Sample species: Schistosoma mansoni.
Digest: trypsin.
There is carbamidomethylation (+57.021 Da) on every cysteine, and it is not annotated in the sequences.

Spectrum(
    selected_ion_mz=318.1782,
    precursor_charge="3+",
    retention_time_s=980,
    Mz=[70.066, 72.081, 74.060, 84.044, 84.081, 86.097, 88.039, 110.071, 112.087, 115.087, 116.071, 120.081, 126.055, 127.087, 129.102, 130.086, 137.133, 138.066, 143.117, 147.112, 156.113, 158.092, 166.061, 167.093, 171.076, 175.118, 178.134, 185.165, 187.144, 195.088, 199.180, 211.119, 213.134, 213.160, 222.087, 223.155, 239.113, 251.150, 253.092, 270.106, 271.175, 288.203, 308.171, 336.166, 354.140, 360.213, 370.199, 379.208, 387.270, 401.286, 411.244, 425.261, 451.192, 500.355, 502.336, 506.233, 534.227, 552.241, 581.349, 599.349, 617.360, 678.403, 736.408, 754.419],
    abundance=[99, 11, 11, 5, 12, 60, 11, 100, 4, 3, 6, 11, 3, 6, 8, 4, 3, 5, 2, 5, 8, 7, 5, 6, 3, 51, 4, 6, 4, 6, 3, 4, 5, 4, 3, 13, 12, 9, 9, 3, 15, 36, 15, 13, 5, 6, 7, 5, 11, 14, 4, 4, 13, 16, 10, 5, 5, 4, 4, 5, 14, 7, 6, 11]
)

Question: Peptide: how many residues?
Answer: Its length is 8 residues.

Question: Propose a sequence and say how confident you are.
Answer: PTHDTIIR [confident]

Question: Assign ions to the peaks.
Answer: 70.066 (imm P), 74.060 (imm T), 86.097 (imm L/I), 88.039 (imm D), 110.071 (imm H), 112.087 (imm R-NH3), 158.092 (y1-NH3), 175.118 (y1), 211.119 (int(TH-CO)), 239.113 (int(TH)), 253.092 (int(HD)), 271.175 (y2-NH3), 288.203 (y2), 308.171 (a3), 336.166 (b3), 354.140 (int(THD)), 401.286 (y3), 451.192 (b4), 502.336 (y4), 534.227 (b5-H2O), 552.241 (b5), 599.349 (y5-H2O), 617.360 (y5), 736.408 (y6-H2O), 754.419 (y6)